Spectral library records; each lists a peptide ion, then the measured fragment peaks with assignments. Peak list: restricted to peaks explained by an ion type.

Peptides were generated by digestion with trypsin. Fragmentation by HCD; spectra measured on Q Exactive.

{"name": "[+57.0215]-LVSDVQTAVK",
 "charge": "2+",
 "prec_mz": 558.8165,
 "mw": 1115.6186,
 "mass": [84.045,84.081,86.097,101.071,129.102,130.086,143.118,147.112,228.134,242.186,246.180,270.180,317.218,418.265,549.807,550.304,645.397,760.416,847.449,946.515],
 "int": [7,16,56,8,15,10,100,15,3,61,4,7,4,8,4,5,6,3,40,8],
 "label": ["Q-NH3 immonium","K-NH3 immonium","L/I immonium","Q immonium","y1-H2O+","y1-NH3+","a1+","y1+","VQ internal","a2+","y2+","b2+","y3+","y4+","prec-H2O++","prec-NH3++","y6+","y7+","y8+","y9+"]}
Match confidence: very likely, 85%